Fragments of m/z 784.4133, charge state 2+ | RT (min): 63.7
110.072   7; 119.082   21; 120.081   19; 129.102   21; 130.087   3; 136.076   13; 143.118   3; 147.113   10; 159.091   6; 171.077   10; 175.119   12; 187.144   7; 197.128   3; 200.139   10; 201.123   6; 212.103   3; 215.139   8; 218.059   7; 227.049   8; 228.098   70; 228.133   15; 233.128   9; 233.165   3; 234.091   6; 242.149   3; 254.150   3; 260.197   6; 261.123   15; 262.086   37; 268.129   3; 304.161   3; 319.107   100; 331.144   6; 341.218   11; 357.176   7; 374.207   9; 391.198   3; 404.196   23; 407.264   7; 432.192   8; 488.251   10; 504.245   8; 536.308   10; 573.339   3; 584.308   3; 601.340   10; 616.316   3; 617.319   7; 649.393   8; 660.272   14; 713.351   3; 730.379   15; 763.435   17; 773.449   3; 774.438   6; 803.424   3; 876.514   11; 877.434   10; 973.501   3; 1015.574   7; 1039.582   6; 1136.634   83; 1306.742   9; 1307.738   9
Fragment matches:
147.113 → y1
260.197 → y2
407.264 → y3
536.308 → y4
649.393 → y5
763.435 → y6
876.514 → y7
1039.582 → y8
1136.634 → y9
1306.742 → y11
262.086 → b2
319.107 → b3
432.192 → b4
129.102 → y1-H2O
130.087 → y1-NH3
234.091 → a2
404.196 → a4
200.139 → internal IN-CO
218.059 → internal C[Carbamidomethyl]G
228.133 → internal IN
233.128 → internal PY-CO
261.123 → internal PY
331.144 → internal C[Carbamidomethyl]GL
341.218 → internal INL
357.176 → internal NLE
374.207 → internal LPY
391.198 → internal YIN
488.251 → internal PYIN
504.245 → internal NLEF
730.379 → internal PYINLE
120.081 → immonium F
136.076 → immonium Y
1307.738 → y11 isotope
Interpretation: TC[Carbamidomethyl]GLPYINLEFLK (0.99)
Modified residues: carbamidomethylation on C2
Chemical formula: C73H114N16O20S
From protein: Probable E3 ubiquitin-protein ligase HECTD4 (HECTD4, Q9Y4D8)
Residues: 3865-3877
Organism: Homo sapiens
Neutral mass: 1566.812 Da

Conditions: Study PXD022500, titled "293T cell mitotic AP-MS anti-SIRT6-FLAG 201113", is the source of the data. Sample from Homo sapiens. Paclitaxel-arrested 293T cells lysed, anti-FLAG immunoprecipitation, SDS-PAGE, in-gel tryptic digestion; nano-LC C18 120 min gradient, Q Exactive HF-X DDA, ion trap CID MS/MS; Sequest HT/Proteome Discoverer and SAINT scoring. Enzyme: trypsin. The experiment used HCD for fragmentation.